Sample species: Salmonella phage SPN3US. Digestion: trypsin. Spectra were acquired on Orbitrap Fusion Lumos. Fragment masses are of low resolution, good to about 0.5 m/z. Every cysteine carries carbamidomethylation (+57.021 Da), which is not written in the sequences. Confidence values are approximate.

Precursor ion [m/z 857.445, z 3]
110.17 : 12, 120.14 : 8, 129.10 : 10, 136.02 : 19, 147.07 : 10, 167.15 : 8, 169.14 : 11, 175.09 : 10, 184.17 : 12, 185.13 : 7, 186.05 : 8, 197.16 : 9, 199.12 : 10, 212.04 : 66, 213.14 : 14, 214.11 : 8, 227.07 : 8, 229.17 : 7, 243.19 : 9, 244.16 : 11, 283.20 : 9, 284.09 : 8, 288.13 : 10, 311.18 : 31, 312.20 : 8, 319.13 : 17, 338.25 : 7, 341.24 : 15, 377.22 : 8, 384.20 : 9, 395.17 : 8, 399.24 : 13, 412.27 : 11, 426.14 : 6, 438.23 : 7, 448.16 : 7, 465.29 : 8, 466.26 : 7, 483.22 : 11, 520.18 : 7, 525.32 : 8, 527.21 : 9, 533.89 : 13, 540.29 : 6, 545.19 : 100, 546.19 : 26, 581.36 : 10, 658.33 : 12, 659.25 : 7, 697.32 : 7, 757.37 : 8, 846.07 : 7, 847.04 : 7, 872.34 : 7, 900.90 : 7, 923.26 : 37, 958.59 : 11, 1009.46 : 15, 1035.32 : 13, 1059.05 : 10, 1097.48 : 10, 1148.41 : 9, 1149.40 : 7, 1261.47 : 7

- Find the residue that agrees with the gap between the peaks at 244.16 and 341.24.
  That is a gap of 97.08, so it matches proline (P) (residue mass 97.05).

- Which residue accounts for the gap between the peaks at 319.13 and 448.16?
  The spacing comes out at 129.03. That corresponds to glutamate (E), residue mass 129.04.

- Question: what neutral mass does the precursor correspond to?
  Take the m/z, subtract 1.00728, multiply what remains by 3, and you get 2569.313 Da.

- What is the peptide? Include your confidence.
  SGVPNVTAPVYSHLIYDVIPEGDK
Probability: 99%

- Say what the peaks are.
  immonium H 110.17 | y1-H2O 129.10 | immonium Y 136.02 | y1 147.07 | b3 244.16 | y3 319.13 | b4 341.24 | b9 2+ 412.27 | b5-NH3 438.23 | y4 448.16 | y5-H2O 527.21 | y5 545.19 | y5 isotope 546.19 | y6 658.33 | y6 isotope 659.25 | y7 757.37 | y8 872.34 | y16 2+ 923.26 | y17 2+ 958.59 | y18 2+ 1009.46 | y19 2+ 1059.05 | y10 1148.41 | y10 isotope 1149.40

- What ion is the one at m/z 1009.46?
  m/z 1009.46 = y18 2+; the last 18 residues (TAPVYSHLIYDVIPEGDK), charge 2+.

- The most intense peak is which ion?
  The peak at m/z 545.19 is the ion y5, which here means the last 5 residues (PEGDK), charge 1+.

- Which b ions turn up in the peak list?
  b3, b4 and b9.